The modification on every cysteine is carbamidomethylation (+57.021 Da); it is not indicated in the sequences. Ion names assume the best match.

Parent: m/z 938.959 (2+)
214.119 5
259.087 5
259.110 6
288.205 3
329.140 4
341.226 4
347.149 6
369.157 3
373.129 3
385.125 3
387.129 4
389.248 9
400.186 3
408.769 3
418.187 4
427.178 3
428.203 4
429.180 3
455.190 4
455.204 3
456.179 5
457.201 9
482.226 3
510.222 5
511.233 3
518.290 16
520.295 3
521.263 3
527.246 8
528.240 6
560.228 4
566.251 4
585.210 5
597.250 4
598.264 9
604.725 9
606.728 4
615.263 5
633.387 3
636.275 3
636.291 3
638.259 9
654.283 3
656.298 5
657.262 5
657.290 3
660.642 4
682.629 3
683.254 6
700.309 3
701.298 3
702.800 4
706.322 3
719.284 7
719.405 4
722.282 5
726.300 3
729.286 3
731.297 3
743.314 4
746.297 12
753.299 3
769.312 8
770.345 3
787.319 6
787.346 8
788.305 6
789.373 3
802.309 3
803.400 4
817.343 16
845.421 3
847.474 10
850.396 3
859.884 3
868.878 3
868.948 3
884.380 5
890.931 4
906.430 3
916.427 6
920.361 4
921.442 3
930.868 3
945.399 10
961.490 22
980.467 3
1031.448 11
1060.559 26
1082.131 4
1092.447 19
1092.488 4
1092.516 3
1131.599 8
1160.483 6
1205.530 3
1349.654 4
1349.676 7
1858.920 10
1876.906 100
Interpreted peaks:
214.119 → b3
288.205 → y2
389.248 → y3
457.201 → b5
510.222 → b6-18
518.290 → y4
528.240 → b6
615.263 → b7
729.286 → b8-17
817.343 → b9
916.427 → b10
961.490 → y8
1031.448 → b11
1060.559 → y9
1131.599 → y10
1349.676 → y12
1876.906 → p
Peptide call: AAAQDASMAVDQSIETIR
Confidence: firm
Formula: C76H129N23O30S; Bonds covered: 11 of 17; From protein: Protein translocase subunit SecD (secD, A0A0H3C9Q4); Location: 151-168; Protein's organism: Caulobacter vibrioides; Measured neutral mass: 1875.903 Da; Order not fixed by the main ion series: Q4-D5, Q12-I14, I17-R18

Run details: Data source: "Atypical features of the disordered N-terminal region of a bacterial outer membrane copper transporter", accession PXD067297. The sample material stems from Caulobacter vibrioides NA1000. Experimental condition: strain: NA1000; medium: PYE. The protease here was trypsin. The instrument was timsTOF Pro.